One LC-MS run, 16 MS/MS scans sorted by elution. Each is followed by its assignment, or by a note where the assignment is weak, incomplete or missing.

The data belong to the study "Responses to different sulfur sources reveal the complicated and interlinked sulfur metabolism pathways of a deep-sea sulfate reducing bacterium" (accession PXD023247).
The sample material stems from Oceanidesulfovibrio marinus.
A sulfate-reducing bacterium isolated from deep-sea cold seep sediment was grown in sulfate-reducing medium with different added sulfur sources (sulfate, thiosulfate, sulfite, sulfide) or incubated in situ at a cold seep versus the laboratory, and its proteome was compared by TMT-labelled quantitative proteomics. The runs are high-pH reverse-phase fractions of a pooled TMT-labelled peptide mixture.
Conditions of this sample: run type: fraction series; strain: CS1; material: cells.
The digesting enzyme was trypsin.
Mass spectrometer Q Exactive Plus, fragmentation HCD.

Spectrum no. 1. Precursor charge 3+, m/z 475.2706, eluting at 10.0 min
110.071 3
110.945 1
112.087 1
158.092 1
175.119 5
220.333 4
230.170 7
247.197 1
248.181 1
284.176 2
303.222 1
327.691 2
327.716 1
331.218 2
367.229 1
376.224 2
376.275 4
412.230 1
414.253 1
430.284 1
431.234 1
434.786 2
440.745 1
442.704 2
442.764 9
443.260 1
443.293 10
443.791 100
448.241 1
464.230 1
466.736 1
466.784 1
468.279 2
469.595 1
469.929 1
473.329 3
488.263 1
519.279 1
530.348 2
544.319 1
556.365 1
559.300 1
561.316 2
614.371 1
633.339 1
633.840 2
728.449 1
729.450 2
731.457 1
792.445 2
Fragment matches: {"y1 +R": 175.12, "y3 +QQ": 431.23, "y4 +L": 544.32, "b1 +[+229.1629]-H": 367.23, "b4^2+ +IRD": 376.22, "b5^2+ +E": 440.75, "b7^2+ +LQ": 561.32, "y1-17": 158.09, "y7-17^2+": 464.23, "precursor-17^3+": 469.60, "imm H": 110.07, "imm R-17": 112.09, "whole tag": 230.17, "precursor-17^3+ 13C": 469.93}
ID: [+229.1629]-HIRDELQQR
Confidence: 90%

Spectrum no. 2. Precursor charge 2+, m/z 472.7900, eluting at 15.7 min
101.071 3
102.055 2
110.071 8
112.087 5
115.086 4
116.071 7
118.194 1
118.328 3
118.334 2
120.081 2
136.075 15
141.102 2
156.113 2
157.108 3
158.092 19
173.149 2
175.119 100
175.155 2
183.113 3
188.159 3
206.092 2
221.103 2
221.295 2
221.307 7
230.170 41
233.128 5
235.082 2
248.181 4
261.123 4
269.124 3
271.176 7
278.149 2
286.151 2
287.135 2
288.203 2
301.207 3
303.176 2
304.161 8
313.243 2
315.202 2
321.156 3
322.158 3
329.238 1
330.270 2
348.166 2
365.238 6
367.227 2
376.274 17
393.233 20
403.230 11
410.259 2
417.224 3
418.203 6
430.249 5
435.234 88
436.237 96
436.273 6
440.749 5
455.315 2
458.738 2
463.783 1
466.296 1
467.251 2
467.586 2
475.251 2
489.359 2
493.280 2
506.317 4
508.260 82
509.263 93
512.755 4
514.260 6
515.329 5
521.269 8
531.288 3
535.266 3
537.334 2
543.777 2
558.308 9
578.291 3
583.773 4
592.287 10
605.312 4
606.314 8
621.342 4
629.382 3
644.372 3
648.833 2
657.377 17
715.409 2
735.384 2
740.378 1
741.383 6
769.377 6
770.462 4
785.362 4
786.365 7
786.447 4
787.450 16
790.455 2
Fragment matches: {"y1 +R": 175.12, "y2 +I": 288.20, "y5 +AGV": 515.33, "y6 +E": 644.37, "b1 +[+229.1629]-A": 301.21, "b2 +E": 430.25, "b4 +AG": 558.31, "b5 +V": 657.38, "b6 +I": 770.46, "y1-18": 157.11, "y1-17": 158.09, "y2-17": 271.18, "a5": 629.38, "precursor-18^2+": 463.78, "imm E": 102.06, "imm R-17": 112.09, "whole tag": 230.17}
ID: [+229.1629]-AEAGVIR
Confidence: 95%

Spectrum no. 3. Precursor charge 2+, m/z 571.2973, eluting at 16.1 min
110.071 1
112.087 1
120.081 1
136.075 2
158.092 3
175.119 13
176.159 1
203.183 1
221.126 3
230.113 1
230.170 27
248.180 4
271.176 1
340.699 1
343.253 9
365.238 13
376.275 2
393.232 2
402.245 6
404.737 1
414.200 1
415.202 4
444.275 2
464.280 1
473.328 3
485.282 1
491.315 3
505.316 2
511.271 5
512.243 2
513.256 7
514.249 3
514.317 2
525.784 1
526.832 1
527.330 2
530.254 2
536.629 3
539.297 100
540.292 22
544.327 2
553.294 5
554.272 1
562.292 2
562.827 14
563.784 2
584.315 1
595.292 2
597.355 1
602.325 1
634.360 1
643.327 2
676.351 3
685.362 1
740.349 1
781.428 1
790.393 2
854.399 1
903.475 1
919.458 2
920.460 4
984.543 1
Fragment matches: {"y1 +R": 175.12, "y4 +GGL": 402.25, "y6 +AE": 602.33, "b1 +[+229.1629]-Y": 393.23, "b4 +M[+15.9949]AE": 740.35, "y1-17": 158.09, "y2-17": 271.18, "y6-18": 584.32, "y7-64": 685.36, "b4-64": 676.35, "b6-64": 790.39, "b7-64": 903.48, "a1": 365.24, "precursor-64^2+": 539.30, "precursor-18^2+": 562.29, "imm R-17": 112.09, "imm Y": 136.08, "whole tag": 230.17}
ID: [+229.1629]-YM[+15.9949]AEGGLR
Confidence: 90%

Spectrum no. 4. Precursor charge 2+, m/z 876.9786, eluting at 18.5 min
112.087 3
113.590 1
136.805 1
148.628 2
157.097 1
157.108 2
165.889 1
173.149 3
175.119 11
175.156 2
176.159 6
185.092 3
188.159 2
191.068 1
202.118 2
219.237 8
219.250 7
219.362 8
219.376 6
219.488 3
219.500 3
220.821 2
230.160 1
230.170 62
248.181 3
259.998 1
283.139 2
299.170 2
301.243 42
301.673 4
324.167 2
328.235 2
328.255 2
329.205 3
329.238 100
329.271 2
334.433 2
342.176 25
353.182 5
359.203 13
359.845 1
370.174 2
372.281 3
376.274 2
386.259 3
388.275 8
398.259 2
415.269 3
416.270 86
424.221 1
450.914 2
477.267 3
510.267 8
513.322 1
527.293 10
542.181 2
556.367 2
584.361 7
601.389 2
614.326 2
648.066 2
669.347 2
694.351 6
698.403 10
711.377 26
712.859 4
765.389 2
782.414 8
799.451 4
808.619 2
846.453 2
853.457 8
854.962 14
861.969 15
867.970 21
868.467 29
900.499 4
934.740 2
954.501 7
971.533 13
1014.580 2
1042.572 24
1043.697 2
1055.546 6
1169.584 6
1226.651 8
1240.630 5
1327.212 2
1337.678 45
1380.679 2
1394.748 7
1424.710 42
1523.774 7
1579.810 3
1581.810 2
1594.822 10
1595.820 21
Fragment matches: {"y1 +R": 175.12, "y3 +PS": 359.20, "y5 +PA": 527.29, "y6 +S": 614.33, "y7 +P": 711.38, "y8 +A": 782.41, "y9 +A": 853.46, "y10 +T": 954.50, "y11 +T": 1055.55, "y12 +N": 1169.58, "y13 +A": 1240.63, "y14 +P": 1337.68, "y14^2+": 669.35, "y15 +S": 1424.71, "y15^2+": 712.86, "b1 +[+229.1629]-V": 329.24, "b2 +S": 416.27, "b3 +P": 513.32, "b4 +A": 584.36, "b5 +N": 698.40, "b6 +T": 799.45, "b7 +T": 900.50, "b8 +A": 971.53, "b9 +A": 1042.57, "b11 +PS": 1226.65, "b13 +PA": 1394.75, "y1-18": 157.11, "y3-17": 342.18, "y5-17": 510.27, "y7-17": 694.35, "y8-17": 765.39, "b2-18": 398.26, "a1": 301.24, "a2": 388.28, "a4": 556.37, "a9": 1014.58, "precursor-18^2+": 867.97, "precursor-17^2+": 868.47, "int. SP-28": 157.10, "int. SP": 185.09, "int. PAN": 283.14, "int. APSP": 353.18, "int. SPAN": 370.17, "imm R-17": 112.09, "whole tag": 230.17}
ID: [+229.1629]-VSPANTTAAPSPAPSR
Confidence: 99%

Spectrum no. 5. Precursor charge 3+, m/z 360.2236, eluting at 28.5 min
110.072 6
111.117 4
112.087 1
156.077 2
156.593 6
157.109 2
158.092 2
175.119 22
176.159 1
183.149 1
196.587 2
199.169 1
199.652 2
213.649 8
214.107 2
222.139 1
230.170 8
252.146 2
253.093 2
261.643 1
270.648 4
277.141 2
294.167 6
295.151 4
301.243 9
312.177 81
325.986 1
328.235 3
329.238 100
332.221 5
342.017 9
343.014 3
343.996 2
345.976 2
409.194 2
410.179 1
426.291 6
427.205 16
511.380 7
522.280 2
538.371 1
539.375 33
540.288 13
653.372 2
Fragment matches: {"y1 +R": 175.12, "y2 +H": 312.18, "y2^2+": 156.59, "y3 +D": 427.21, "y3^2+": 214.11, "y4 +L": 540.29, "y4^2+": 270.65, "y5 +L": 653.37, "b1 +[+229.1629]-V": 329.24, "b2 +P": 426.29, "b3 +L": 539.38, "y1-18": 157.11, "y1-17": 158.09, "y2-18": 294.17, "y2-17": 295.15, "y3-18": 409.19, "y3-17": 410.18, "y4-18": 522.28, "y4-18^2+": 261.64, "a1": 301.24, "a3": 511.38, "int. DH": 253.09, "imm H": 110.07, "imm R-17": 112.09, "whole tag": 230.17}
ID: [+229.1629]-VPLLDHR
Confidence: 99%

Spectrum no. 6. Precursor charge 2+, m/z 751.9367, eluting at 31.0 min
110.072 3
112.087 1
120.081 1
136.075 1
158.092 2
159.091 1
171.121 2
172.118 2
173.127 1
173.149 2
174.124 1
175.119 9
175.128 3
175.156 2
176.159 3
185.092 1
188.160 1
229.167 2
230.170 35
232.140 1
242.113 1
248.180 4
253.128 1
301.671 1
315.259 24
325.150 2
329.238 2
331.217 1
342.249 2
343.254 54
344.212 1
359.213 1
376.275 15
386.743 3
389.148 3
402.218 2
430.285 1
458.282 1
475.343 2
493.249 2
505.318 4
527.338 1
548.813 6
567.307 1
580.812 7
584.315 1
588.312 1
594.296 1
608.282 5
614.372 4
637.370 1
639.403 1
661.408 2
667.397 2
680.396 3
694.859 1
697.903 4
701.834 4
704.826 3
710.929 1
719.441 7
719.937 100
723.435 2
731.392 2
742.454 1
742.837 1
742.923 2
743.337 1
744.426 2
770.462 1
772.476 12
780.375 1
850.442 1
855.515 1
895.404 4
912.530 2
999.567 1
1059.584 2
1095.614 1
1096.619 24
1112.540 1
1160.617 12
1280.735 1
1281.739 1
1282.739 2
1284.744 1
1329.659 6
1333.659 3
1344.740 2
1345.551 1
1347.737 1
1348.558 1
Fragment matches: {"y1 +K[+229.1629]": 376.28, "y2 +E": 505.32, "y5 +PGL": 772.48, "y5^2+": 386.74, "y9": 1160.62, "y9^2+": 580.81, "b1 +[+229.1629]-I": 343.25, "b3 +PS": 527.34, "b5 +GM[+15.9949]": 731.39, "y6-64": 855.52, "y7-64": 912.53, "y8-64": 999.57, "y9-64": 1096.62, "y9-64^2+": 548.81, "b5-64": 667.40, "a1": 315.26, "precursor-64^2+": 719.94, "precursor-18^2+": 742.92, "int. PSG": 242.11, "int. PSGM[+15.9949]": 389.15, "whole tag": 230.17}
ID: [+229.1629]-IPSGM[+15.9949]PGLEK[+229.1629]
Confidence: 95%

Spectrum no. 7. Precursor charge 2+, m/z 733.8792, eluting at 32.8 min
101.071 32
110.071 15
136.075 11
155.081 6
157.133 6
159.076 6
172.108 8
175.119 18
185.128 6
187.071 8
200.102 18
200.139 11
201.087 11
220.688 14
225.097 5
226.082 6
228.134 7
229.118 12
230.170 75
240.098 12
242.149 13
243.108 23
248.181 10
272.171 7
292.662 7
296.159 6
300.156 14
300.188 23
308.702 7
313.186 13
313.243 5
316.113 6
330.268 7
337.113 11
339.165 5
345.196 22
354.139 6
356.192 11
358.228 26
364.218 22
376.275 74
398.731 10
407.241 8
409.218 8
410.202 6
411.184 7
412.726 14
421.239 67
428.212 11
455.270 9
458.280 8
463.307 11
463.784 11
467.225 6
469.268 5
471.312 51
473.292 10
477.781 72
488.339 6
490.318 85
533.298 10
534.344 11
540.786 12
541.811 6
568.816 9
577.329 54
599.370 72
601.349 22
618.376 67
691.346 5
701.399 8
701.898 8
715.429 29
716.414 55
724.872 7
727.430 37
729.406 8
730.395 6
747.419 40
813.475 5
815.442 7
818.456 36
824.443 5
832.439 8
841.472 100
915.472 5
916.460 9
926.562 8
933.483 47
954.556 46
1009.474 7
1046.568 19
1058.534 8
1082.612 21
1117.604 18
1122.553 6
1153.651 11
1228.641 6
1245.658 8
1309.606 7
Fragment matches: {"y1 +R": 175.12, "y3 +YA": 409.22, "y8": 1009.47, "y9 +I": 1122.55, "b1 +[+229.1629]-D": 345.20, "b2 +I": 458.28, "b5 +WTS": 832.44, "b7 +PE": 1058.53, "precursor-18^2+": 724.87, "imm Y": 136.08, "whole tag": 230.17}
ID: [+229.1629]-DIWTSPEYAR
Confidence: 90%
Probable second peptide in the scan: [+229.1629]-QLQQNIQALDAEQNK[+229.1629], 3+, precursor 733.74. Ions: y1 376.28, b2 471.31, y2 490.32, b3 599.37, y3 618.38, b4 727.43, y4 747.42, y5 818.46, b5 841.47, y6 933.48, b6 954.56, y7 1046.57, b7 1082.61, y8 1117.60, b8 1153.65, y9 1245.66

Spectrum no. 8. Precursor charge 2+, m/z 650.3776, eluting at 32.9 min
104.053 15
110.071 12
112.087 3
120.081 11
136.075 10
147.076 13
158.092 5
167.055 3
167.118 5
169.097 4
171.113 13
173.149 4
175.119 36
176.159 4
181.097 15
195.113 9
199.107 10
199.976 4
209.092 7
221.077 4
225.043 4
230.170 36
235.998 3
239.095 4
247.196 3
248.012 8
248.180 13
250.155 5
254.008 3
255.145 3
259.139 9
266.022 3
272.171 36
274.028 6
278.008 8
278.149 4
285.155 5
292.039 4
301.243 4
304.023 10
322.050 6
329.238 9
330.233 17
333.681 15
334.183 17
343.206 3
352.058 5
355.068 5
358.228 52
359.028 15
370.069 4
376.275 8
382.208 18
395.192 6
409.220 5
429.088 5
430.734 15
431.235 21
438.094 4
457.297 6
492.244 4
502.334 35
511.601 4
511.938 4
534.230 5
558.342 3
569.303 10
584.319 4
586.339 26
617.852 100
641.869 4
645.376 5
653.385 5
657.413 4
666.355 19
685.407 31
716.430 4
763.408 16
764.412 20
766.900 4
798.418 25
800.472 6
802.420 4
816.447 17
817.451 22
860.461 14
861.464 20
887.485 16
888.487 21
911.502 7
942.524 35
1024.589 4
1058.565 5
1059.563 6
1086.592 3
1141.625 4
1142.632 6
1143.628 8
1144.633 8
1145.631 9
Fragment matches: {"y1 +R": 175.12, "y4 +LLT": 502.33, "y6 +VD": 716.43, "y8 +PE": 942.52, "b1 +[+229.1629]-Q": 358.23, "b3 +PE": 584.32, "b5 +VD": 798.42, "b6 +L": 911.50, "b7 +L": 1024.59, "y1-17": 158.09, "y2-17": 259.14, "a1": 330.23, "precursor-17^2+": 641.87, "imm R-17": 112.09, "whole tag": 230.17}
ID: [+229.1629]-QPEVDLLTR
Confidence: 98%

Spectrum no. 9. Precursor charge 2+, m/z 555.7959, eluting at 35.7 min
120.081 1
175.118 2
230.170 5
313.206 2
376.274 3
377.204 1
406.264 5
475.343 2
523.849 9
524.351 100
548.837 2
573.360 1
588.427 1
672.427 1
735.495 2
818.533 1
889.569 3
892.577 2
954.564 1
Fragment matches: {"y1 +R": 175.12, "imm F": 120.08, "whole tag": 230.17}
ID: [+229.1629]-DLAMFER
Confidence: 60%
Next best: another sequence or form (prob. 40%)

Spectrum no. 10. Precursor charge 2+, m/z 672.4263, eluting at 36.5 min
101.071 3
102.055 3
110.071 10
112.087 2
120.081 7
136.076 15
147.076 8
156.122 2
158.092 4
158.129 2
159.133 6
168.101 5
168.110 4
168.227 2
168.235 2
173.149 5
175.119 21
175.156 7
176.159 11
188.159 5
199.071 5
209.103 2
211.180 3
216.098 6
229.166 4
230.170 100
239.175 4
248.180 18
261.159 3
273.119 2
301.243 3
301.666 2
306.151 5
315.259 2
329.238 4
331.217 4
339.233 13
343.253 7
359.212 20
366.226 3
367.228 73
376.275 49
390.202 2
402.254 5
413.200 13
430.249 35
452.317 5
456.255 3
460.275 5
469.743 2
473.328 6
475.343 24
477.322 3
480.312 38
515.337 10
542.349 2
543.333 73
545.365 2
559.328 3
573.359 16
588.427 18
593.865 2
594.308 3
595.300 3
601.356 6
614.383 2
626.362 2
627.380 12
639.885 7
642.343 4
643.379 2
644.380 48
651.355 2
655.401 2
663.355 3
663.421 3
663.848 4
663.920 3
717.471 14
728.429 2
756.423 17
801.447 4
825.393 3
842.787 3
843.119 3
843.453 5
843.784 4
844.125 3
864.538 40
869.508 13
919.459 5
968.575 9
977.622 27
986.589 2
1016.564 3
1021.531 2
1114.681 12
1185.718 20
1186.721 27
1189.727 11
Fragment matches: {"y1 +K[+229.1629]": 376.28, "y2 +V": 475.34, "y3 +I": 588.43, "y4 +E": 717.47, "y5 +F": 864.54, "y6 +I": 977.62, "b1 +[+229.1629]-H": 367.23, "b2 +I": 480.31, "b3 +F": 627.38, "b4 +E": 756.42, "b5 +I": 869.51, "b6 +V": 968.58, "a1": 339.23, "a2": 452.32, "a4": 728.43, "precursor-18^2+": 663.42, "int. IFE": 390.20, "imm E": 102.06, "imm H": 110.07, "imm F": 120.08, "whole tag": 230.17, "precursor-18^2+ 13C": 663.92}
ID: [+229.1629]-HIFEIVK[+229.1629]
Confidence: 99%

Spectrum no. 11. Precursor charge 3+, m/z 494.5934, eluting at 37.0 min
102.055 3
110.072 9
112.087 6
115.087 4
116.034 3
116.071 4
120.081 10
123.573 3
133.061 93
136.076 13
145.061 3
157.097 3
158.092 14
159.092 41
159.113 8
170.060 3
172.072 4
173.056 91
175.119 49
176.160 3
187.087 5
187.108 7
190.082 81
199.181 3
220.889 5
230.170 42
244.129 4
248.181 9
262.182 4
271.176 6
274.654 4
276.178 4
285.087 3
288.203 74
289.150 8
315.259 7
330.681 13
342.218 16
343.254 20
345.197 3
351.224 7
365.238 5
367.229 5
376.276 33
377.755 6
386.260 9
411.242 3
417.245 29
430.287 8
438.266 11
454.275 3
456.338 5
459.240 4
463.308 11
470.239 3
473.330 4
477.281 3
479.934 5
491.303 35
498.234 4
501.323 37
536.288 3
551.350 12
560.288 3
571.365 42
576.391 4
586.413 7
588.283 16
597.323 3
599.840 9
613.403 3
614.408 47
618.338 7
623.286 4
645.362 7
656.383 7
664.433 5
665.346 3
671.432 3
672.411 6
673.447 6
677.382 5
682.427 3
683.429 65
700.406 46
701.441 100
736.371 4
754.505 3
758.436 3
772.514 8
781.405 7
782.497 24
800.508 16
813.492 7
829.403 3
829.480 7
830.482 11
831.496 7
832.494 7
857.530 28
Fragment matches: {"y1 +R": 175.12, "y2 +L": 288.20, "y5 +GIC[+57.0215]": 618.34, "y6 +Y": 781.41, "b1 +[+229.1629]-D": 345.20, "b2 +N": 459.24, "b3 +E": 588.28, "y1-17": 158.09, "y2-17": 271.18, "a3": 560.29, "imm E": 102.06, "imm R-17": 112.09, "imm Y": 136.08, "whole tag": 230.17}
ID: [+229.1629]-DNEIYGIC[+57.0215]LR
Confidence: 90%

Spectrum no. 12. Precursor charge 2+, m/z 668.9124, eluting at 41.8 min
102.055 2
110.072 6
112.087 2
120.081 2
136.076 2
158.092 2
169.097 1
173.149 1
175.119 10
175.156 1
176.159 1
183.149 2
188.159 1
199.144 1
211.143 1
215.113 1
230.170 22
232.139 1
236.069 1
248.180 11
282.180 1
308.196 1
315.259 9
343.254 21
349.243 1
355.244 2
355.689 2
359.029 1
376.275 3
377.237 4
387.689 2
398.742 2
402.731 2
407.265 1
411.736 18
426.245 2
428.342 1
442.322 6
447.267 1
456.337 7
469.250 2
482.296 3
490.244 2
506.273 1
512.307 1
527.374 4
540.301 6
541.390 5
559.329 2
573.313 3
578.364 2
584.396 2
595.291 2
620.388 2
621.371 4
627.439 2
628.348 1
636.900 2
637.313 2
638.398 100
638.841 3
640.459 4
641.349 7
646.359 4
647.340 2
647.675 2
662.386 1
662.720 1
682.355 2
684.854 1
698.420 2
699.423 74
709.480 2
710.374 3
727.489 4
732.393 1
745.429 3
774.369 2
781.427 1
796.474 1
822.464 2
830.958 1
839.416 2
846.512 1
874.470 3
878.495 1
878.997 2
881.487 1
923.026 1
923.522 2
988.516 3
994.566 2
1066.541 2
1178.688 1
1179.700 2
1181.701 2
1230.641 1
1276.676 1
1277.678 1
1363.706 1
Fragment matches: {"y1 +R": 175.12, "y2 +G": 232.14, "y6": 638.40, "y9 +AGD": 881.49, "y10 +L": 994.57, "b1 +[+229.1629]-L": 343.25, "b2 +L": 456.34, "b3 +A": 527.37, "b4 +G": 584.40, "b5 +D": 699.42, "b6 +P": 796.47, "y1-17": 158.09, "y2-17": 215.11, "y6-17": 621.37, "a1": 315.26, "a2": 428.34, "int. PL-28": 183.15, "int. PL": 211.14, "int. PPL": 308.20, "int. PPLV": 407.27, "imm R-17": 112.09, "whole tag": 230.17}
ID: [+229.1629]-LLAGDPPLVGR
Confidence: 99%
Probable second peptide in the scan: [+229.1629]-LSESVENLEHFAM[+15.9949]PR, 3+, precursor 668.68. Ions: y4 490.24, b3 559.33, y5 637.31, b4 646.36, b5 745.43, y6 774.37, b6 874.47, b7 988.52, b9 1230.64

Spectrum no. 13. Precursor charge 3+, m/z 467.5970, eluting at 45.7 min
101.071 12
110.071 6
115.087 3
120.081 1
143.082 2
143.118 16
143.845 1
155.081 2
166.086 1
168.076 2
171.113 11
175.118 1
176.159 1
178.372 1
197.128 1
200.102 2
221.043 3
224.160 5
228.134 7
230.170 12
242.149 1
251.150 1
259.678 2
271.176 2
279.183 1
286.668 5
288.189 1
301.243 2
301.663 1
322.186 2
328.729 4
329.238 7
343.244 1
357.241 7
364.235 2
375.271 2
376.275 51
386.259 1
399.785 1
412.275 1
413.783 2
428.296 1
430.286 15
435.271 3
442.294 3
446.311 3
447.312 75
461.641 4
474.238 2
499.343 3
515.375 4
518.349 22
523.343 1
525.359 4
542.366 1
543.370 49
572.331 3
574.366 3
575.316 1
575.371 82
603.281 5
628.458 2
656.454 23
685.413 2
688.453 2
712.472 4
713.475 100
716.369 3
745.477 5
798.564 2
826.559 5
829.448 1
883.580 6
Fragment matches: {"y1 +R": 175.12, "y2 +F": 322.19, "y3 +L": 435.27, "y4 +H": 572.33, "y4^2+": 286.67, "y5 +L": 685.41, "b2 +[+229.1629]-ED": 474.24, "b3 +E": 603.28, "b4 +L": 716.37, "b5 +L": 829.45, "imm H": 110.07, "imm F": 120.08, "whole tag": 230.17}
ID: [+229.1629]-EDELLHLFR
Confidence: 90%

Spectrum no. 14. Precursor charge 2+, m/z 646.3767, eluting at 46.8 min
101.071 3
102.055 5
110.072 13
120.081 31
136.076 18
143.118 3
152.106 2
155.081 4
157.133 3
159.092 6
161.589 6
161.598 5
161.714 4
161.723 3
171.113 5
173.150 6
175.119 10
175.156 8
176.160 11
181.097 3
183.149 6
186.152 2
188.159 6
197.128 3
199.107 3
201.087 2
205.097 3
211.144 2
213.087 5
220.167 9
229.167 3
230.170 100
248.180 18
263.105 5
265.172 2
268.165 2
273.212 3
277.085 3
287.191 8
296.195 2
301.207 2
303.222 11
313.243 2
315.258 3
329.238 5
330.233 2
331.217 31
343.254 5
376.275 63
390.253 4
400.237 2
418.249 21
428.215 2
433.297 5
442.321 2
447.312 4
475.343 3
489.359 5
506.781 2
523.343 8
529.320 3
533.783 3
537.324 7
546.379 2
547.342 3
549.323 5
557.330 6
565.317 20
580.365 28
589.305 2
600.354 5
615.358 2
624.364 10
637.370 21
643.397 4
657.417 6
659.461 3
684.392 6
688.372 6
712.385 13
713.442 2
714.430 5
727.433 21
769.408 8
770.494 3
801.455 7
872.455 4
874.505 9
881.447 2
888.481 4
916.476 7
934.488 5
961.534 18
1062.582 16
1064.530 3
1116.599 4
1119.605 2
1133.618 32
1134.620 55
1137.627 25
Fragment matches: {"y1 +K[+229.1629]": 376.28, "y2 +F": 523.34, "y3 +G": 580.37, "y4 +F": 727.43, "y5 +F": 874.51, "y6 +S": 961.53, "b1 +[+229.1629]-T": 331.22, "b2 +S": 418.25, "b3 +F": 565.32, "b4 +F": 712.39, "b5 +G": 769.41, "b6 +F": 916.48, "b2-18": 400.24, "a1": 303.22, "a2": 390.25, "a3": 537.32, "a4": 684.39, "a6": 888.48, "precursor-18^2+": 637.37, "imm F": 120.08, "whole tag": 230.17}
ID: [+229.1629]-TSFFGFK[+229.1629]
Confidence: 99%

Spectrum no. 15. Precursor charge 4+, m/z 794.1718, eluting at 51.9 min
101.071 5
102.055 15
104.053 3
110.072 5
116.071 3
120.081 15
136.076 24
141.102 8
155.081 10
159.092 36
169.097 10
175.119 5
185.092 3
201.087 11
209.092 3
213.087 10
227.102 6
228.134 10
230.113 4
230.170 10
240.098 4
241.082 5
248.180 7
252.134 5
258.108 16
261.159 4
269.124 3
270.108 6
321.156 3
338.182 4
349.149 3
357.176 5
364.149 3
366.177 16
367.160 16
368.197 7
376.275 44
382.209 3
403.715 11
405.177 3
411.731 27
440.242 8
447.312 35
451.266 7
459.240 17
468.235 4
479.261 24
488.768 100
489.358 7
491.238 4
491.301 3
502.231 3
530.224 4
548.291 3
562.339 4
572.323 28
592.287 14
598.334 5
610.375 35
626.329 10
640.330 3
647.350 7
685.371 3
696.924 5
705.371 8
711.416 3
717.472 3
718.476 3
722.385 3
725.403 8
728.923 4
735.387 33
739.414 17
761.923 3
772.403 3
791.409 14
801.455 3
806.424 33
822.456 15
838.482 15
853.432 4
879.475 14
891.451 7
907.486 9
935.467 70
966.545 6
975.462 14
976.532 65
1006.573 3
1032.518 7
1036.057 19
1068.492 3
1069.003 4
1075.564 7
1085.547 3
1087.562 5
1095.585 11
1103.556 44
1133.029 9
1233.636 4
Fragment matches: {"y1 +K[+229.1629]": 376.28, "y2 +A": 447.31, "y3 +Y": 610.38, "y4 +D": 725.40, "y5 +P": 822.46, "y5^2+": 411.73, "y6 +G": 879.48, "y6^2+": 440.24, "y7 +P": 976.53, "y7^2+": 488.77, "y9 +QE": 1233.64, "y17^2+": 1036.06, "b2 +[+229.1629]-ND": 459.24, "b3 +I": 572.32, "b4 +Y": 735.39, "b5 +A": 806.42, "b6 +E": 935.47, "b7 +P": 1032.52, "b8 +A": 1103.56, "y8-18": 1087.56, "b8-18": 1085.55, "a8": 1075.56, "int. PA-28": 141.10, "int. PG": 155.08, "int. PA": 169.10, "int. PD-28": 185.09, "int. AE": 201.09, "int. EP-18": 209.09, "int. PD": 213.09, "int. EP": 227.10, "int. NI": 228.13, "int. QE-28": 230.11, "int. QE-18": 240.10, "int. PPG": 252.13, "int. QE": 258.11, "int. IF": 261.16, "int. PGN": 269.12, "int. GPD": 270.11, "int. VQE": 357.18, "int. YAE": 364.15, "int. PPGN": 366.18, "int. PGPD": 367.16, "int. PGNI": 382.21, "int. PPGNI": 479.26, "int. PGPDY": 530.22, "int. PPGNIF": 626.33, "imm Q": 101.07, "imm E": 102.06, "imm F": 120.08, "imm Y": 136.08, "whole tag": 230.17}
ID: [+229.1629]-NDIYAEPAPPGNIFLVQEPGPDYAK[+229.1629]
Confidence: 99%

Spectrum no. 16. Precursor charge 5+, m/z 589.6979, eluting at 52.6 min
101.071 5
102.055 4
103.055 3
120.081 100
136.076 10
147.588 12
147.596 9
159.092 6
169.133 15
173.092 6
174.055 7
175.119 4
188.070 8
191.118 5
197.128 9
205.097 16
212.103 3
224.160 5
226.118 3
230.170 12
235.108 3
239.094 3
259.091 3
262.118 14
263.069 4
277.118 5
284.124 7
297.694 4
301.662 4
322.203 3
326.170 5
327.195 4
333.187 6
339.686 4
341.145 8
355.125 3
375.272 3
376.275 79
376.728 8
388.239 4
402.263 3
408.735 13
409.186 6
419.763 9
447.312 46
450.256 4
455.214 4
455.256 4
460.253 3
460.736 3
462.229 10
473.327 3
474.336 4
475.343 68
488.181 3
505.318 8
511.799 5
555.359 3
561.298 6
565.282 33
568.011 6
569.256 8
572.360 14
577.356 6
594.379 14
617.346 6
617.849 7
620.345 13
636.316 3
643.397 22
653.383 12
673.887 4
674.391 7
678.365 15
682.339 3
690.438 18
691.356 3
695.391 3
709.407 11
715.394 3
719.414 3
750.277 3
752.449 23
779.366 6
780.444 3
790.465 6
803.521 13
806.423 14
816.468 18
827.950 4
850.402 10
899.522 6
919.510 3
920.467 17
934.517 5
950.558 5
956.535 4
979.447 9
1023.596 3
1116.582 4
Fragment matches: {"y1 +K[+229.1629]": 376.28, "y2 +A": 447.31, "y2^2+": 224.16, "y3 +F": 594.38, "y3^2+": 297.69, "y4 +D": 709.41, "y5 +A": 780.44, "y7 +GP": 934.52, "b2 +[+229.1629]-GY": 450.26, "b3 +D": 565.28, "b4 +L": 678.37, "b5 +Q": 806.42, "b6 +N": 920.47, "b8 +PV": 1116.58, "y3-17": 577.36, "int. GPA": 226.12, "int. PAD": 284.12, "int. PVE": 326.17, "int. GPAD": 341.15, "int. PVEE": 455.21, "int. PVEEN": 569.26, "int. PVEENI": 682.34, "imm Q": 101.07, "imm E": 102.06, "imm F": 120.08, "imm Y": 136.08, "whole tag": 230.17}
ID: [+229.1629]-GYDLQNPVEENIFDM[+15.9949]GPADFAK[+229.1629]
Confidence: 99%